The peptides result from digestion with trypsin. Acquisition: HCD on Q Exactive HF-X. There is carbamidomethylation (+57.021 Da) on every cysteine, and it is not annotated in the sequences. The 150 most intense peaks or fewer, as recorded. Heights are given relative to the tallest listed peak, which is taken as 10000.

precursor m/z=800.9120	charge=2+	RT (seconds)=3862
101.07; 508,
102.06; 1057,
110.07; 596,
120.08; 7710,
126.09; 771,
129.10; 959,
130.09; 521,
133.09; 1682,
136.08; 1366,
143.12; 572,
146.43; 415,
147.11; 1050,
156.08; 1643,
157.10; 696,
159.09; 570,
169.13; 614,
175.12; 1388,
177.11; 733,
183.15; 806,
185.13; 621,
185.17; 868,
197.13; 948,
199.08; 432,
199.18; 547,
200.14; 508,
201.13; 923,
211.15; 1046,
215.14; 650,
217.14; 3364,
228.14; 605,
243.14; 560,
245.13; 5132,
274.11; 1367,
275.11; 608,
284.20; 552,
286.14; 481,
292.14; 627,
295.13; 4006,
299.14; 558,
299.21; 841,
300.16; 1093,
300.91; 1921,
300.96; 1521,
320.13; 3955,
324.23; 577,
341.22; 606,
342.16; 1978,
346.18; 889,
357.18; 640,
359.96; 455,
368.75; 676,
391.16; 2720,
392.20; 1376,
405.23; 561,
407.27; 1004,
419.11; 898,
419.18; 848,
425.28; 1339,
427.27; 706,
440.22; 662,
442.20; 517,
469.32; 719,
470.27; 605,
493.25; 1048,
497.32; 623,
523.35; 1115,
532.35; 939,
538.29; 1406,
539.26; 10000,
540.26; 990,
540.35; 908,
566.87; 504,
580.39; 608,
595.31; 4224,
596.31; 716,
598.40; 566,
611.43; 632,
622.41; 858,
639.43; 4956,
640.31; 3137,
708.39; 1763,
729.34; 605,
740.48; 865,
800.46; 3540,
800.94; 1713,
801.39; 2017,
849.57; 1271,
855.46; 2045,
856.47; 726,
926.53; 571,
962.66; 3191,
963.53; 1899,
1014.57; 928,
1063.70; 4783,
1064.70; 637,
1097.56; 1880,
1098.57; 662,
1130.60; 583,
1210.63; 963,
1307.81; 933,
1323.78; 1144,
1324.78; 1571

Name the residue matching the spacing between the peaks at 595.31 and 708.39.
Here the gap is 113.08, a match for leucine or isoleucine (L/I) with its residue mass of 113.08.

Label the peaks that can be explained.
y1 at 156.08 | y2 at 342.16 | y4 at 538.29 | y5 at 595.31 | y6 at 708.39 | y7 at 855.46 | y9 at 1097.56 | y10 at 1210.63 | b3 at 320.13 | b4 at 391.16 | b7-NH3 at 729.34 | imm Q at 101.07 | imm H at 110.07 | imm F at 120.08 | imm W at 159.09 | y5 M+1 at 596.31 | y7 M+1 at 856.47 | y9 M+1 at 1098.57

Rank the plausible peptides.
DGFALNQFIGPVWH (prob. 0.99)

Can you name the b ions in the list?
b3 and b4.